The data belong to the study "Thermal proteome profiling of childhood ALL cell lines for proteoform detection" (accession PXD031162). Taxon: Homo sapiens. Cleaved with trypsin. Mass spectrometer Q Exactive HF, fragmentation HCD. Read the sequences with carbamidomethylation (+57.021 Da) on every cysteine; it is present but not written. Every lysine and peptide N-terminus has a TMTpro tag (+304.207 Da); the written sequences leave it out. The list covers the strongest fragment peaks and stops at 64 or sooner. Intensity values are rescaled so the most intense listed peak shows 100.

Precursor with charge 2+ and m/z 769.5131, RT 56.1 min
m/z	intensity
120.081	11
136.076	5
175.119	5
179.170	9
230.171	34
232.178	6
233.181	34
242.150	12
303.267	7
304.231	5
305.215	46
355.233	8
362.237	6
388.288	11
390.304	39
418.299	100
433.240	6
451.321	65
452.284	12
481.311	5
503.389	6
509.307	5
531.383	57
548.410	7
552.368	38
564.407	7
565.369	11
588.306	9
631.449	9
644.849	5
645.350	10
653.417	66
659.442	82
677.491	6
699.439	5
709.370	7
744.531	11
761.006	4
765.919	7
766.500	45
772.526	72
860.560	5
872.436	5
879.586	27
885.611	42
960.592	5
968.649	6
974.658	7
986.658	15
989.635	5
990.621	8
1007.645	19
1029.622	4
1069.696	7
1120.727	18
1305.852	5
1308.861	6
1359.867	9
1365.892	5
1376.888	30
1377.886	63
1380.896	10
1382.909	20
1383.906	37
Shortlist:
1. LLQLLTTK - 99%
Elemental formula: C59[13C]14H130N12[15N]4O18 | Theoretical neutral mass: 1537.0100 Da | Mass error: +1.1 ppm | Share of listed intensity explained: 64% | Backbone bonds with an ion: 7 of 7 | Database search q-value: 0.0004 | Protein: Nuclear receptor coactivator 2 (NCOA2, Q15596) | Organism: Homo sapiens | Measured neutral mass: 1537.012 Da | Residues whose order the peaks leave open: none
Marked peaks: [(418.299, "b1"), (659.442, "b3"), (772.526, "b4"), (653.417, "y3"), (451.321, "y1"), (531.383, "b2"), (305.215, "intact tag"), (766.500, "y4"), (885.611, "b5"), (390.304, "a1"), (552.368, "y2"), (879.586, "y5"), (1007.645, "y6"), (1120.727, "y7"), (986.658, "b6"), (242.150, "internal-LQ"), (744.531, "a4"), (631.449, "a3"), (990.621, "y6-NH3"), (355.233, "internal-LQL"), (1069.696, "b7-H2O"), (968.649, "b6-H2O"), (503.389, "a2"), (989.635, "y6-H2O"), (761.006, "parent-NH3++")]